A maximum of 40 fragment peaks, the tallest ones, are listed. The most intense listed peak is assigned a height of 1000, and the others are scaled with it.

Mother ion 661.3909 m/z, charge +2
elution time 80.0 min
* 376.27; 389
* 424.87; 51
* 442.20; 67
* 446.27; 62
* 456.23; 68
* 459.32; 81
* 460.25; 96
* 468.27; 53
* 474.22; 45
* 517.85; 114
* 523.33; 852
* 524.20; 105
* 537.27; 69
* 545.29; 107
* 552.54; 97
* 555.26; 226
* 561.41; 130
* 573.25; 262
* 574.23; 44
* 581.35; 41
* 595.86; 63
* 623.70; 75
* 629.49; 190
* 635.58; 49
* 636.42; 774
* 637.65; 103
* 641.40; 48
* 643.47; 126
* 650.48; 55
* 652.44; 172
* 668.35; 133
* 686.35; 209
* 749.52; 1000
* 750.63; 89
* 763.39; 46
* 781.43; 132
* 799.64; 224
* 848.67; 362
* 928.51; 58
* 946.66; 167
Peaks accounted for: 376.27 = y1 | 523.33 = y2 | 636.42 = y3 | 749.52 = y4 | 848.67 = y5 | 424.87 = y5 2+ | 517.85 = y6 2+ | 561.41 = y7 2+ | 474.22 = b4 | 573.25 = b5 | 686.35 = b6 | 799.64 = b7 | 946.66 = b8 | 552.54 = y7-H2O 2+ | 456.23 = b4-H2O | 555.26 = b5-H2O | 668.35 = b6-H2O | 781.43 = b7-H2O | 928.51 = b8-H2O | 446.27 = a4 | 545.29 = a5 | 652.44 = precursor-H2O 2+ | 524.20 = y2 isotope | 574.23 = b5 isotope | 750.63 = y4 isotope
Putative peptide: LSSWVLLM(ox)K(tmt), almost certain, 99%
Modifications: oxidation on M8 and a TMT 6/10/11-plex tag on K9
Chemical formula: C59[13C]4H105N12[15N]O15S
Calculated monoisotopic mass: 1320.7678 Da
Error: -0.4 ppm
Intensity explained: 83%
Cleavages seen: 7 of 8
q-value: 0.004
Source protein: Alpha-1-antitrypsin (SERPINA1, P01009)
Species: Homo sapiens
Precursor neutral mass: 1320.767 Da
Stretches of unproven order: L1-S2

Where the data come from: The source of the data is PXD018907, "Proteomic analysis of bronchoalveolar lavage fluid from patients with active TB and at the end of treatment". Sample species: Homo sapiens. BALF supernatant filtered, concentrated, albumin/IgG depleted, acetone precipitated, FASP trypsin digestion, TMT 10-plex labelling, pooled, C18 StageTip high-pH fractionation (10 fractions); nanoLC C18, Orbitrap Fusion Lumos, positive DDA SPS-MS3. Sample conditions: material: bronchoalveolar lavage fluid supernatant; mixed groups: active TB pretreatment and end of treatment in one TMT set; extract: albumin and IgG depleted, C18 StageTip fractionated peptides; fraction: fraction 8. Digest: trypsin. For these measurements the instrument was Orbitrap Fusion Lumos and fragmentation was done by CID. MS2 resolution: low (0.5 m/z tolerance).